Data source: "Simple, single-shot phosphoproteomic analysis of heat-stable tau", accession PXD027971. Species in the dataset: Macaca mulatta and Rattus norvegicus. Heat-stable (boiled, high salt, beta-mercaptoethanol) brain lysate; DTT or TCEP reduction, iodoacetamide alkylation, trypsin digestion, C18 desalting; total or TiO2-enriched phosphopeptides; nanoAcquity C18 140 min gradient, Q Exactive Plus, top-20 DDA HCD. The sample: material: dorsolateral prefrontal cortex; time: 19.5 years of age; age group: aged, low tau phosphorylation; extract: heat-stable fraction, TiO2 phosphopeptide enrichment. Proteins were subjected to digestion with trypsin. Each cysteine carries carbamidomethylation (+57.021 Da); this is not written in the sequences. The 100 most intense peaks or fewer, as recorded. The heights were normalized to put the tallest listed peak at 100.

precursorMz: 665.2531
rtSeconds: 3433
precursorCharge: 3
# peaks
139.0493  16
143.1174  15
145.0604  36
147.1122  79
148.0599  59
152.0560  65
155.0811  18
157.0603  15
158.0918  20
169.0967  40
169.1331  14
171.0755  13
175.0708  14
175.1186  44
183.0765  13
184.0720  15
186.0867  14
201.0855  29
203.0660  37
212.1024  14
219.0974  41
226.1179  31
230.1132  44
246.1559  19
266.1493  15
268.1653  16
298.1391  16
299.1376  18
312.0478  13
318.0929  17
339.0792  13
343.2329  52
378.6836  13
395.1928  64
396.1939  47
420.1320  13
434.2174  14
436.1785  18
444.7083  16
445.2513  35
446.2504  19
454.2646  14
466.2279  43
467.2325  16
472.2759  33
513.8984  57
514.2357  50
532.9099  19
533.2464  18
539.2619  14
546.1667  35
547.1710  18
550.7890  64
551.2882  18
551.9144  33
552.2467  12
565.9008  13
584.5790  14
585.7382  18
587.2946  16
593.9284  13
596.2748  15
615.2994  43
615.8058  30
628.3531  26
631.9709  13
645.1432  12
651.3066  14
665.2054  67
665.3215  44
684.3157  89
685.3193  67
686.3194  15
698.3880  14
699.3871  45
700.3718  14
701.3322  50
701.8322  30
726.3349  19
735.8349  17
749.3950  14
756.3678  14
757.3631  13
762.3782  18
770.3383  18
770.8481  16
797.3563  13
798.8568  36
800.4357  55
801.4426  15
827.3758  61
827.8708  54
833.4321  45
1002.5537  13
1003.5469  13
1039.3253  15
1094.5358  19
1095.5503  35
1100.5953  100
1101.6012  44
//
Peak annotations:
ion	m/z
y6-H2O	684.3157
y1	147.1122
y6-H2O iso1	685.3193
y9++	550.7890
y3	343.2329
y12++	701.3322
y10++	615.2994
b2	145.0604
y4	472.2759
y10++ iso1	615.8058
y12++ iso1	701.8322
y9++ iso1	551.2882
y13-H3PO4++	735.8349
y5	587.2946
b3-H2O	184.0720
y6-H2O iso2	686.3194
y4-H2O	454.2646
Assignment: GSGGS[Phospho]S[Phospho]GDELREDDEPVK
Match confidence: 0.60
Competing matches: GS[Phospho]GGSS[Phospho]GDELREDDEPVK [0.35]
Measured neutral mass: 1992.737 Da